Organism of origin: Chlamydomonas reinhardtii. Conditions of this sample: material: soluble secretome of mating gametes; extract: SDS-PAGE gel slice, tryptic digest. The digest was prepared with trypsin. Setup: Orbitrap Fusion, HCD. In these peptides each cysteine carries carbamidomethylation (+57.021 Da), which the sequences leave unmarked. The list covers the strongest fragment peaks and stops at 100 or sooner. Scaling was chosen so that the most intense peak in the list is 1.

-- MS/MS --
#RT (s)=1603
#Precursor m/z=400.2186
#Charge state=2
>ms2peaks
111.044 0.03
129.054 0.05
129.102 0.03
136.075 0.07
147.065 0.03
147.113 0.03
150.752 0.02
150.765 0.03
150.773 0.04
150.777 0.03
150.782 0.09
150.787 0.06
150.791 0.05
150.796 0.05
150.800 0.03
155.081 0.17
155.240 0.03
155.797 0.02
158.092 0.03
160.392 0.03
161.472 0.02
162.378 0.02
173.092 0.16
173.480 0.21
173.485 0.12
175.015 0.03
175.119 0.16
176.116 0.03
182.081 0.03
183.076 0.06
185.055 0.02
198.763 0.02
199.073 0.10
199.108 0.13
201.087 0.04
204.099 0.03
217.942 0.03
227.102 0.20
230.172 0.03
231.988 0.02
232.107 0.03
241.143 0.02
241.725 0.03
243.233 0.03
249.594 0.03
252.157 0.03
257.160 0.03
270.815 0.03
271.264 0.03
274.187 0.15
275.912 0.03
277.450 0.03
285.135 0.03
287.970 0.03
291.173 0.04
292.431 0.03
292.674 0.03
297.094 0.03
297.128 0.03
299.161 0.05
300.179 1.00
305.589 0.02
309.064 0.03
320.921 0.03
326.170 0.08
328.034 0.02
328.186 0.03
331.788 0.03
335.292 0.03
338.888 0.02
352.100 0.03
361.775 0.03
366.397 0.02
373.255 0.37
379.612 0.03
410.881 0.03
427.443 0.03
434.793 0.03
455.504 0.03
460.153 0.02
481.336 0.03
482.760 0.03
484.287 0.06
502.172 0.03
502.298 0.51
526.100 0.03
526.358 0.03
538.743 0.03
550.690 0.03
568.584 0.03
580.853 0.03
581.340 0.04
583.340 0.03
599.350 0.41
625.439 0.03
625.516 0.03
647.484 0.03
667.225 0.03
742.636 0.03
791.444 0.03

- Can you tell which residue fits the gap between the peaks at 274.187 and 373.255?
  The peaks are 99.068 apart, matching valine (V) with residue mass 99.068.

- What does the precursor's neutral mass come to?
  Using (m/z − 1.00728) × 2, the mass is 798.423 Da.

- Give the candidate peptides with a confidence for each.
  1. EAPEVVR (secure)

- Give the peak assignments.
  158.092,y1-NH3
173.092,a2
175.119,y1
183.076,b2-H2O
199.108,PE-CO internal
201.087,b2
227.102,PE internal
257.160,y2-NH3
274.187,y2
291.173,y5-H2O^2+
300.179,y5^2+
326.170,PEV internal
328.186,EVV internal
373.255,y3
484.287,y4-H2O
502.298,y4
581.340,y5-H2O
599.350,y5